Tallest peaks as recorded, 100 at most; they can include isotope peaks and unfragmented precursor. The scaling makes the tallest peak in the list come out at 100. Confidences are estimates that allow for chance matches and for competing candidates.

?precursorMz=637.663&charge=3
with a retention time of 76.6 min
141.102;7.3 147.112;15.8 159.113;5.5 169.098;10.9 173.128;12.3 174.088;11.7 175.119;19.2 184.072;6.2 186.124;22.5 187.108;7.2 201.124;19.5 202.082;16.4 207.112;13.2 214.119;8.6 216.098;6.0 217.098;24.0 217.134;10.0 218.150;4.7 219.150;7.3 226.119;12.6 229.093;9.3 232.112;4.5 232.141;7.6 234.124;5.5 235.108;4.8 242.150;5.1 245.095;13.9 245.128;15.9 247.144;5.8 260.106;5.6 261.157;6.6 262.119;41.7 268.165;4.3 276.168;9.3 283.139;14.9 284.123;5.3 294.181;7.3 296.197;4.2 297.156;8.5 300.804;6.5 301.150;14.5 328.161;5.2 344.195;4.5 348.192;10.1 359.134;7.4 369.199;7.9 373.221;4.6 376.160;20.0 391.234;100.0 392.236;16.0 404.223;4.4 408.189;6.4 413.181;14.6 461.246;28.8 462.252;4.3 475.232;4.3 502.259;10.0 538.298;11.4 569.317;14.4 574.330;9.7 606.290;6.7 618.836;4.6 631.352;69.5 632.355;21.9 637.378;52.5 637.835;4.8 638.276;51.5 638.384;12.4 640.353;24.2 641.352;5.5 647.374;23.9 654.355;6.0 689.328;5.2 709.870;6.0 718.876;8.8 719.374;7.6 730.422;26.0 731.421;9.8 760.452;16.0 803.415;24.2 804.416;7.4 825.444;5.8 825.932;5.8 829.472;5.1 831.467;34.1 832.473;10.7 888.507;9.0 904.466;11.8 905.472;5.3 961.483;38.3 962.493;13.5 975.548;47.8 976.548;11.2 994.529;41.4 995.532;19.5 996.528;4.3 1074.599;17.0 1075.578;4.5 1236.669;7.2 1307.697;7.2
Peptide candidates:
  FNNVEAGK[+57.0215]YTVGLGQTR - fair, 75%
Measured neutral mass: 1909.967 Da
Assigned peaks: 175.119 (y1) | 234.124 (a2) | 245.095 (b2-NH3) | 262.119 (b2) | 276.168 (y2) | 328.161 (int. NNV) | 359.134 (b3-NH3) | 376.160 (b3) | 404.223 (y3) | 461.246 (y4) | 462.252 (y4 13C) | 475.232 (b4) | 574.330 (y5) | 618.836 (y11++) | 631.352 (y6) | 632.355 (y6 13C) | 654.355 (y12++) | 709.870 (y13-H2O++) | 718.876 (y13++) | 719.374 (y13++ 13C) | 730.422 (y7) | 731.421 (y7 13C) | 825.444 (y15++) | 831.467 (y8) | 832.473 (y8 13C) | 994.529 (y9) | 995.532 (y9 13C) | 996.528 (y9 13C2) | 1236.669 (y11) | 1307.697 (y12)

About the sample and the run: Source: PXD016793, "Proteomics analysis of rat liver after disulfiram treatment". Species sampled: Rattus norvegicus. Sample conditions: strain: Sprague-Dawley; material: liver; treatment: none (standard diet alone); dose: 0 mg/kg body weight; medium: standard diet; time: 12 weeks. Digest: trypsin. Recorded with HCD fragmentation (instrument: Q Exactive).